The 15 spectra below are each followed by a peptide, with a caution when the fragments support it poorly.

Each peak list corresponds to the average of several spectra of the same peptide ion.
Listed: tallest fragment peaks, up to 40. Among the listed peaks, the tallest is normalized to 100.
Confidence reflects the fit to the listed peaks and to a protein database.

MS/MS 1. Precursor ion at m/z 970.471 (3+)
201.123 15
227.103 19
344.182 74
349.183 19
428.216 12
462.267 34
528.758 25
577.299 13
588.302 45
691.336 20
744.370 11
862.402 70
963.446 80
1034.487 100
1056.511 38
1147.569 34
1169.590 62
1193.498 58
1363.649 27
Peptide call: TVGDVRNGANAIYSGASEIATGNNDLSSR
Confidence: good, 90%
Mods: none
Molecular formula: C118H193N39O47
Bonds covered: 10 of 28
Fragment annotation: 349.183 (y3), 462.267 (y4), 577.299 (y5), 691.336 (y6), 862.402 (y8), 963.446 (y9), 1034.487 (y10), 1147.569 (y11), 1363.649 (y13), 201.123 (b2)

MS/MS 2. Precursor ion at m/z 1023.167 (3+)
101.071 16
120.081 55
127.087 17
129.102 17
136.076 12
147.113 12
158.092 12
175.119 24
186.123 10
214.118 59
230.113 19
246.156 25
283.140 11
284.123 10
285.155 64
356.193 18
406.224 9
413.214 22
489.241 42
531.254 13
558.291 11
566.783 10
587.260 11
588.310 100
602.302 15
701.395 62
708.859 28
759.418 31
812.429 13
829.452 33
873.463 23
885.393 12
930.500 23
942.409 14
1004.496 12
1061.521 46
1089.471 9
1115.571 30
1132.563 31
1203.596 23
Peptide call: LTLAGCEERNARGMC(+57.02)SLAGFTQIVNEAR
Confidence: good, 90%
Mods: carbamidomethylation on C15
Molecular formula: C126H211N41O42S3
Bonds covered: 7 of 27
Fragment annotation: 175.119 (y1), 246.156 (y2), 489.241 (y4), 588.310 (y5), 701.395 (y6), 829.452 (y7), 930.500 (y8), 158.092 (y1-NH3), 812.429 (y7-NH3), 406.224 (y7-H2O^2), 101.071 (Q immonium), 120.081 (F immonium)

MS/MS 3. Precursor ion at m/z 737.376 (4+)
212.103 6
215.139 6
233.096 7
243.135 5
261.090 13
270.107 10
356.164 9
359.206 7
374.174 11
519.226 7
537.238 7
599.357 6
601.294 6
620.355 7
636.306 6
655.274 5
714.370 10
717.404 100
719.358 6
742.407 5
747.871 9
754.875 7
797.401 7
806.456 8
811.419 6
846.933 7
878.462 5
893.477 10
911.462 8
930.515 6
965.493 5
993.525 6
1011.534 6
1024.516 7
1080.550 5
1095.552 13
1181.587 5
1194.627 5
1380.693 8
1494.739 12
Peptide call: EMIYVPGDLFSVNHLTAQ(+0.98)NVPNLFAR
Confidence: fair, 65%
Runners-up: EMIYVPGDLFSVN(+0.98)HLTAQNVPNLFAR (speculative, 20%)
The peaks do not settle the modification site.
Fragment annotation under the best match: 620.355 (y5), 717.404 (y6), 359.206 (y6^2), 930.515 (y8), 261.090 (b2), 374.174 (b3), 537.238 (b4), 636.306 (b5), 356.164 (b3-H2O), 519.226 (b4-H2O), 233.096 (a2), 212.103 (int PN), 215.139 (int LT), 270.107 (int PGD)

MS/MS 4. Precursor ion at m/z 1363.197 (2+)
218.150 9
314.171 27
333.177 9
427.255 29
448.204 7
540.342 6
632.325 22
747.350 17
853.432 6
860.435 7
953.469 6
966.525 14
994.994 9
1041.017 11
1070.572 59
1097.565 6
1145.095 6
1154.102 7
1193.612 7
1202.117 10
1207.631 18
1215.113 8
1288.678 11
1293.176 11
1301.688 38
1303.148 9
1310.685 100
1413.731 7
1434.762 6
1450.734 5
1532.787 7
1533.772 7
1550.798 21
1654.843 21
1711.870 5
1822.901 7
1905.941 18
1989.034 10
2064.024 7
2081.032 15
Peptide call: AIELLGTM(+57.02)QGGYNIHPLIDALDDAK
Confidence: firm, 99%
Mods: carbamidomethylation on M8
Molecular formula: C120H193N31O39S
Bonds covered: 14 of 24
Fragment annotation: 218.150 (y2), 333.177 (y3), 448.204 (y4), 632.325 (y6), 747.350 (y7), 860.435 (y8), 1070.572 (y10), 1207.631 (y11), 1434.762 (y13), 1654.843 (y15), 1711.870 (y16), 314.171 (b3), 427.255 (b4), 540.342 (b5), 1822.901 (y17-NH3)

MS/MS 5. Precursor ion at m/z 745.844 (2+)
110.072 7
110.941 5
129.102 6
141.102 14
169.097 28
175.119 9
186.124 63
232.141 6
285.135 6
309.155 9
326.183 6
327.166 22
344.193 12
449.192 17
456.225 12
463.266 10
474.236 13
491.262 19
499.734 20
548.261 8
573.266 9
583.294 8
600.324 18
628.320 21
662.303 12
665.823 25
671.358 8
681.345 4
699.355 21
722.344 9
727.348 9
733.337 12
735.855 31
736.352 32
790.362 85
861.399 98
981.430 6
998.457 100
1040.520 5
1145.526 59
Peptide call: GTK(+58.01)FHAGANVGC(+58.01)GR
Confidence: tentative, 60%
Fragment annotation: 175.119 (y1), 232.141 (y2), 327.166 (b3-H2O), 474.236 (b4-H2O), 110.072 (H immonium)

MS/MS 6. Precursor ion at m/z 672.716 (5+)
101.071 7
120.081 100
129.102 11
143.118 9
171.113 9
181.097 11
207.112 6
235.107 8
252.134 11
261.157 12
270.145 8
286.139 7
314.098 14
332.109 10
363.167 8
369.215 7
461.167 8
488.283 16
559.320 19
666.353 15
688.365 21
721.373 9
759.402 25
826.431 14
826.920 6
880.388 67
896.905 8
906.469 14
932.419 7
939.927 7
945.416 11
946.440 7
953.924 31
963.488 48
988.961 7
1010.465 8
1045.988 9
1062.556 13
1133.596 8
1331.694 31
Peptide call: VNSWTC(+57.02)EDFLAVDESFQPTAVGFAEALNNK
Confidence: good, 90%
Mods: carbamidomethylation on C6
Molecular formula: C149H219N37O50S
Bonds covered: 10 of 29
Fragment annotation: 261.157 (y2), 488.283 (y4), 559.320 (y5), 688.365 (y6), 759.402 (y7), 906.469 (y8), 963.488 (y9), 1062.556 (y10), 1133.596 (y11), 1331.694 (y13), 666.353 (y13^2), 129.102 (y1-H2O), 721.373 (y14-H2O^2), 143.118 (int AV-CO), 171.113 (int AV), 207.112 (int SF-CO), 235.107 (int SF), 252.134 (int PTA-H2O), 270.145 (int PTA), 286.139 (int AVD), 314.098 (int DES-H2O), 332.109 (int DES), 363.167 (int SFQ), 369.215 (int PTAV), 101.071 (Q immonium), 120.081 (F immonium)

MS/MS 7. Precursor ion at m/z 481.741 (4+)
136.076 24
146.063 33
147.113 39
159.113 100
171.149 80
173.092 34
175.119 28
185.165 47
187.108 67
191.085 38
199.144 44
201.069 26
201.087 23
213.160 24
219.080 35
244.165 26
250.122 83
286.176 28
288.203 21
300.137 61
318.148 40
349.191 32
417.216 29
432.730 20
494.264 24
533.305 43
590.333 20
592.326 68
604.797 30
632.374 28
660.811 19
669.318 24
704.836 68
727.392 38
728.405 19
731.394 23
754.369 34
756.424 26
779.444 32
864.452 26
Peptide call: MSVVVAENTEHHQLVCK
Confidence: firm, 99%
Mods: none
Molecular formula: C81H134N24O26S2
Bonds covered: 12 of 16
Fragment annotation: 147.113 (y1), 250.122 (y2), 349.191 (y3), 590.333 (y5), 727.392 (y6), 864.452 (y7), 432.730 (y7^2), 604.797 (y10^2), 669.318 (y11^2), 704.836 (y12^2), 754.369 (y13^2), 219.080 (b2), 318.148 (b3), 417.216 (b4), 660.811 (y11-NH3^2), 201.069 (b2-H2O), 300.137 (b3-H2O), 191.085 (a2), 159.113 (int SV-CO), 171.149 (int VV-CO), 173.092 (int AE-CO), 185.165 (int LV-CO), 187.108 (int SV), 199.144 (int VV), 201.087 (int AE), 213.160 (int LV), 286.176 (int SVV), 728.405 (y6 isotope)

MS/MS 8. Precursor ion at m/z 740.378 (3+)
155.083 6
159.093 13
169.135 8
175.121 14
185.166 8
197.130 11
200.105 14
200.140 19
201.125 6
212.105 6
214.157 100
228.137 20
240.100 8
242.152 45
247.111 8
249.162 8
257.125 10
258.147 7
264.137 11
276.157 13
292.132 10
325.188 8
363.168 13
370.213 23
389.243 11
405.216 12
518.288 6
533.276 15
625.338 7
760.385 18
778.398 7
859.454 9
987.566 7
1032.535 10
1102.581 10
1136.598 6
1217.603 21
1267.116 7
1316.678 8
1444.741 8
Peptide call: (+58.01)-LAQYIQQVDDKVNQELEK
Confidence: firm, 99%
Mods: carboxymethylation on the N-terminus
Molecular formula: C96H155N25O35
Bonds covered: 10 of 17
Fragment annotation: 276.157 (y2), 389.243 (y3), 518.288 (y4), 760.385 (y6), 859.454 (y7), 987.566 (y8), 1102.581 (y9), 1217.603 (y10), 1316.678 (y11), 1444.741 (y12), 258.147 (y2-H2O), 778.398 (b13-H2O^2), 363.168 (int AQY), 370.213 (int IQQ), 405.216 (int QYI), 533.276 (int QYIQ)

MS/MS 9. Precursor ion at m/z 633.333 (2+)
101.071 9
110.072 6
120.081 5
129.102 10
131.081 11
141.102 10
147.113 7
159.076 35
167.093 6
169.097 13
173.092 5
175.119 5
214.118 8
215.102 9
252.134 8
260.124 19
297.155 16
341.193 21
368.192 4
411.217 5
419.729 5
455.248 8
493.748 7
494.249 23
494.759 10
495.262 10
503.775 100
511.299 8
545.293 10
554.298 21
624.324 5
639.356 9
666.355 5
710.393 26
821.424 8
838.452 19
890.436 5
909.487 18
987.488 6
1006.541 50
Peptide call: SATPAQAQAVH(+57.02)K
Confidence: firm, 99%
Mods: carbamidomethylation on H11
Molecular formula: C53H88N18O18
Bonds covered: 9 of 11
Fragment annotation: 147.113 (y1), 341.193 (y2), 511.299 (y4), 639.356 (y5), 710.393 (y6), 838.452 (y7), 419.729 (y7^2), 909.487 (y8), 455.248 (y8^2), 1006.541 (y9), 503.775 (y9^2), 554.298 (y10^2), 159.076 (b2), 260.124 (b3), 129.102 (y1-H2O), 821.424 (y7-NH3), 411.217 (y7-NH3^2), 495.262 (y9-NH3^2), 545.293 (y10-H2O^2), 131.081 (a2), 624.324 (precursor-H2O^2), 141.102 (int PA-CO), 169.097 (int PA), 173.092 (int AT), 297.155 (int PAQ), 368.192 (int PAQA), 101.071 (Q immonium), 110.072 (H immonium)

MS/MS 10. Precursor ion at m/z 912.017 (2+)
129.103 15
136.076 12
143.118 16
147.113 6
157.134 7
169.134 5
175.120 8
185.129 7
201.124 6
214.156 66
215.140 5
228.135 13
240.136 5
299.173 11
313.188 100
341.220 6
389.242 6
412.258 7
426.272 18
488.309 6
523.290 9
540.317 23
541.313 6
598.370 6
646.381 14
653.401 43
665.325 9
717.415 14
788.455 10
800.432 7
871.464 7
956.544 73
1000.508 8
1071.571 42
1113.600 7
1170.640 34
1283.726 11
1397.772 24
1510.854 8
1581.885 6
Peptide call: (+57.02)-ALAINLVDPAAAGTVIEK
Confidence: firm, 99%
Mods: carbamidomethylation on the N-terminus
Molecular formula: C81H139N21O26
Bonds covered: 13 of 17
Fragment annotation: 147.113 (y1), 389.242 (y3), 488.309 (y4), 646.381 (y6), 717.415 (y7), 788.455 (y8), 956.544 (y10), 1071.571 (y11), 1170.640 (y12), 1283.726 (y13), 1397.772 (y14), 1510.854 (y15), 1581.885 (y16), 313.188 (b3), 426.272 (b4), 540.317 (b5), 653.401 (b6), 129.103 (y1-H2O), 523.290 (b5-NH3), 214.156 (a2), 157.134 (int LA-CO), 185.129 (int LA), 201.124 (int TV), 228.135 (int IN), 240.136 (int PAA), 299.173 (int AIN), 341.220 (int INL), 412.258 (int LAIN), 541.313 (b5 isotope)

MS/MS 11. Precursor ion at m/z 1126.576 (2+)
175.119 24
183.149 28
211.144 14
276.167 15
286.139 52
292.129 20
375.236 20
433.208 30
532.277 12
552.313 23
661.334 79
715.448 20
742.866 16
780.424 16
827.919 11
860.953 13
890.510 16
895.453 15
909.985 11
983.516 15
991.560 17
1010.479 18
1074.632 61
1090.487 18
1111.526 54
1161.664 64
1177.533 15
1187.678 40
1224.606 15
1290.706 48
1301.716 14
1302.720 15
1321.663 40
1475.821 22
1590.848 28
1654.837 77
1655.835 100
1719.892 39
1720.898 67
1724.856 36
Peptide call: DGIFVEDK(+58.01)ESPYVNLIVTR
Confidence: firm, 99%
Mods: carboxymethylation on K8
Molecular formula: C101H158N24O34
Bonds covered: 10 of 18
Fragment annotation: 175.119 (y1), 276.167 (y2), 375.236 (y3), 715.448 (y6), 1074.632 (y9), 1161.664 (y10), 1290.706 (y11), 286.139 (b3), 433.208 (b4), 532.277 (b5)

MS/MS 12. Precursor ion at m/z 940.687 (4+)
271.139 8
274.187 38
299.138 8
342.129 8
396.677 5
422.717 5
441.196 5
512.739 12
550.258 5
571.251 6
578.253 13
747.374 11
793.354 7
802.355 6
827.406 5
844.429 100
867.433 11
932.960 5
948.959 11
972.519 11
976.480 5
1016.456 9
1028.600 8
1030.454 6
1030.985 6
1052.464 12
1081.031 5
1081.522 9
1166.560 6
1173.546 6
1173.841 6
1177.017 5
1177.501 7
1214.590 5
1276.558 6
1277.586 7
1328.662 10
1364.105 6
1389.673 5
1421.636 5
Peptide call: EIPDEVHVDPYLC(+57.02)TY(+31.99)YYEINNQKPPFNDVR
Confidence: good, 90%
Mods: carbamidomethylation on C13 and dioxidation on Y15
Molecular formula: C169H243N41O55S
Bonds covered: 8 of 29
Fragment annotation: 274.187 (y2), 747.374 (y6), 844.429 (y7), 422.717 (y7^2), 972.519 (y8), 1328.662 (y11), 867.433 (y14^2), 948.959 (y15^2), 1177.017 (y18^2), 827.406 (y7-NH3), 802.355 (b7-H2O), 1016.456 (b9-H2O), 1276.558 (b11-H2O), 1389.673 (b12-H2O), 342.129 (int PDE), 441.196 (int PDEV), 571.251 (int PPFND), 578.253 (int PDEVH), 1177.501 (y18^2 isotope)

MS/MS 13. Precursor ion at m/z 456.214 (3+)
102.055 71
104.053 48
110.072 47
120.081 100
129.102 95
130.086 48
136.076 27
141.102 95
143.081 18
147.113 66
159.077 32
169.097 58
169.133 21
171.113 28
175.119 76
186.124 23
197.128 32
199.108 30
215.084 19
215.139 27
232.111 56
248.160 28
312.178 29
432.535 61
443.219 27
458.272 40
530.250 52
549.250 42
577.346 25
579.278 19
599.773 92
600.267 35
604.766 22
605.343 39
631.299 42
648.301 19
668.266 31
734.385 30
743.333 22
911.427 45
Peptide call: APTGEPAAAAEMTK with a sodium ion in place of a proton (+21.982 Da); the site is not settled
Confidence: firm, 99%
Fragment annotation: 147.113 (y1), 248.160 (y2), 743.333 (y7), 911.427 (y9), 549.250 (y11^2), 599.773 (y12^2), 648.301 (y13^2), 432.535 (y13^3), 169.097 (b2), 129.102 (y1-H2O), 130.086 (y1-NH3), 141.102 (a2), 102.055 (E immonium), 104.053 (M immonium), 600.267 (y12^2 isotope)

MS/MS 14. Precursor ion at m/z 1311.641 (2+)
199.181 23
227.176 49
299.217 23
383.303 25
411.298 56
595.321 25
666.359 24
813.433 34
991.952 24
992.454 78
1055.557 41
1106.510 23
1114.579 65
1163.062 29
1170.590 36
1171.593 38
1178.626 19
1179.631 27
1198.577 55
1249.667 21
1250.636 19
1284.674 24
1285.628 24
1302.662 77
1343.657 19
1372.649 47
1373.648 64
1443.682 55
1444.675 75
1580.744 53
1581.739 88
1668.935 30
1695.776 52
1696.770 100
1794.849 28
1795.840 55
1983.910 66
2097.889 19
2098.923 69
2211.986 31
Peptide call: ILALIDGMVDHASDDELF(+0.98)ASGYLR
Confidence: firm, 99%
Mods: deamidation on F18
Molecular formula: C116H180N28O39S
Bonds covered: 14 of 23
Fragment annotation: 595.321 (y5), 666.359 (y6), 1171.593 (y10), 1373.648 (y12), 1444.675 (y13), 1581.739 (y14), 1696.770 (y15), 1795.840 (y16), 1983.910 (y18), 992.454 (y18^2), 2098.923 (y19), 2211.986 (y20), 1106.510 (y20^2), 1163.062 (y21^2), 1198.577 (y22^2), 227.176 (b2), 411.298 (b4), 1178.626 (b11), 1249.667 (b12), 1695.776 (b16), 199.181 (a2), 383.303 (a4), 1302.662 (precursor-H2O^2), 1179.631 (b11 isotope)

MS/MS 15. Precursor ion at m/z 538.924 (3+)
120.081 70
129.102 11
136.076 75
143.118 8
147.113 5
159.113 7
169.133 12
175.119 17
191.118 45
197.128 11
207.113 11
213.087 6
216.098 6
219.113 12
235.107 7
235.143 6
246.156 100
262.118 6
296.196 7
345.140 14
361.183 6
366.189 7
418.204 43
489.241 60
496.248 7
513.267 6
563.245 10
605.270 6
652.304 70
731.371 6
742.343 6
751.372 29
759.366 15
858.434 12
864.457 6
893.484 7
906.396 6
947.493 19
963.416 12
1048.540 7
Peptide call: AFNEM(+57.02)TLVYAGDAR
Confidence: fair, 75%
Runners-up: (+57.02)-AFNEMTLVYAGDAR (speculative, 15%); AFNE(+57.02)MTLVYAGDAR (speculative, 10%)
The peaks do not settle the modification site.
Fragment annotation under the best match: 175.119 (y1), 246.156 (y2), 361.183 (y3), 418.204 (y4), 489.241 (y5), 652.304 (y6), 751.372 (y7), 864.457 (y8), 219.113 (b2), 947.493 (y9-H2O), 191.118 (a2), 207.113 (int YA-CO), 235.107 (int YA), 262.118 (int FN), 120.081 (F immonium), 136.076 (Y immonium)

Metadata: Source species: Escherichia coli. Acquired with HCD fragmentation.